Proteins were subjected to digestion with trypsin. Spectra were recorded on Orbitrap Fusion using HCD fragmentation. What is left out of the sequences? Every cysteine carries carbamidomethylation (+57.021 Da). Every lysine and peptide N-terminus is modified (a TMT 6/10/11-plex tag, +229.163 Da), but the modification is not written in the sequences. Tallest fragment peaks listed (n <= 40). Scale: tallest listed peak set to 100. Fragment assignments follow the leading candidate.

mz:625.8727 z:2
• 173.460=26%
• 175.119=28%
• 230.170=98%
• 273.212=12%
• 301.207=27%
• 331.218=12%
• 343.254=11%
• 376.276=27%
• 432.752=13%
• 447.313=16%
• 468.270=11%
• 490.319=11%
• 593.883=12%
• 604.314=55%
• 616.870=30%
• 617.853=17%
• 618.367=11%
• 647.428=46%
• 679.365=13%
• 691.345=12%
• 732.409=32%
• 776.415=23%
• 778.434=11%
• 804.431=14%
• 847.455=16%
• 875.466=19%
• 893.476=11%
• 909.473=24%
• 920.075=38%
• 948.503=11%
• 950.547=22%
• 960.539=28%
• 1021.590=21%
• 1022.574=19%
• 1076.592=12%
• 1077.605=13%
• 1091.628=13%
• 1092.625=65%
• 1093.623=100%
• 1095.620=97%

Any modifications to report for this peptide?
The answer is no.

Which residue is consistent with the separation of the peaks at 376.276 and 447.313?
Gap: 71.037 | Match: alanine (A) | Residue mass: 71.037

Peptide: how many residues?
Residue count: 8.

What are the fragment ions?
376.276: y1
447.313: y2
647.428: y4
301.207: b1
604.314: b4
691.345: b5
804.431: b6
875.466: b7
273.212: a1
616.870: precursor-H2O^2
230.170: tag ion

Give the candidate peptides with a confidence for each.
ASTDSLAK, probability 98%

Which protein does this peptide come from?
A-kinase anchor protein 4 (AKAP4, Q5JQC9), residues 535 to 542.

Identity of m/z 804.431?
The ion at m/z 804.431 is b6, corresponding to the first 6 residues (ASTDSL), charge 1+.

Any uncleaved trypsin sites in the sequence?
No.